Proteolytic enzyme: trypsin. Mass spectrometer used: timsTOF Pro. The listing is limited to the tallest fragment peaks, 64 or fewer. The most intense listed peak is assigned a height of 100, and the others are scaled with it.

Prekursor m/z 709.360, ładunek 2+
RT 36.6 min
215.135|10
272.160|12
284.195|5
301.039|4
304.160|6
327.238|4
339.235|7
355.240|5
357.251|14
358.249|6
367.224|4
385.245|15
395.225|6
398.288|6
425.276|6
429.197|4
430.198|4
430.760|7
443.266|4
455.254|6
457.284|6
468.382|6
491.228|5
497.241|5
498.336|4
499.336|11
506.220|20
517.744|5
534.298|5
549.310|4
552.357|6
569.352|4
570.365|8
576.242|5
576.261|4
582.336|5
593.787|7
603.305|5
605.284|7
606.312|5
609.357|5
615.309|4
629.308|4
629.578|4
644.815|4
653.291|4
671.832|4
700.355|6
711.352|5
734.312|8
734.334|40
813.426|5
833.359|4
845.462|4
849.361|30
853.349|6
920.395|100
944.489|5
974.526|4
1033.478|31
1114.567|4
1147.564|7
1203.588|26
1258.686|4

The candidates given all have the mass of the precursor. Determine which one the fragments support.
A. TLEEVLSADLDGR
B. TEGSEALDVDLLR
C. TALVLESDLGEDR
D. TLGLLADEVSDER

TLGLLADEVSDER, choice D.

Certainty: very strong
Annotation:
304.160 y2
506.220 y4
605.284 y5
734.334 y6
849.361 y7
920.395 y8
1033.478 y9
1203.588 y11
272.160 b3
385.245 b4
498.336 b5
813.426 b8
1114.567 b11
593.787 y11-NH3^2
357.251 a4
700.355 precursor-H2O^2
284.195 internal LGL
429.197 internal LADE